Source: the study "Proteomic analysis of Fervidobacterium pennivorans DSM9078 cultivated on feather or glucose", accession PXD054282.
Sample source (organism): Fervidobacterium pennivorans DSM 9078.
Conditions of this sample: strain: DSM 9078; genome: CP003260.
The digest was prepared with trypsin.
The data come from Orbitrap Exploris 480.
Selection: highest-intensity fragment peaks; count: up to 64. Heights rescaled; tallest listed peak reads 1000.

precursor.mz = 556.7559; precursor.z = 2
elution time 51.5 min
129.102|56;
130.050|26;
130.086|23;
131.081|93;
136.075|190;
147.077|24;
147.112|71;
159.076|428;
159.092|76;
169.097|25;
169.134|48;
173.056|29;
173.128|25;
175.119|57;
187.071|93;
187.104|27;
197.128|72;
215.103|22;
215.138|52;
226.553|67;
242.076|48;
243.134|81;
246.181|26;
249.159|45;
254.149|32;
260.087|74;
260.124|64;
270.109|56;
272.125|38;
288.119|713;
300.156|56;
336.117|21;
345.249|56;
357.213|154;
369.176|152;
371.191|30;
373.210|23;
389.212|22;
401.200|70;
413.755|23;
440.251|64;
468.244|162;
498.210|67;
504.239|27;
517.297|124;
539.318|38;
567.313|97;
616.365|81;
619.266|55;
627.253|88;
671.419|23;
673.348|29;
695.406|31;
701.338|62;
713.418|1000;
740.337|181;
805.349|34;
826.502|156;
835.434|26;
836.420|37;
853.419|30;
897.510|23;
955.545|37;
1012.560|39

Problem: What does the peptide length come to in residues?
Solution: A total of 9 residues.

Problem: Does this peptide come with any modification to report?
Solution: Yes; carbamidomethylation on C8.

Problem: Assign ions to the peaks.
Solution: imm Y 136.08, b2+ 173.06, y1+ 175.12, b3-H2O+ 242.08, b3+ 260.09, b5-H2O+ 468.24, y3+ 498.21, y4+ 627.25, y5+ 740.34, y6+ 853.42

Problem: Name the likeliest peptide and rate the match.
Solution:
* DGSILEYC[Carbamidomethyl]R (very strong)
Apparently also in the isolation window: TGELPVGDVVK [z=2] - y1+ 147.11, b2+ 159.08, y2+ 246.18, b3+ 288.12, y3+ 345.25, b4+ 401.20, y5+ 517.30, y6+ 616.37, y7+ 713.42, y8+ 826.50, y9+ 955.55, y10+ 1012.56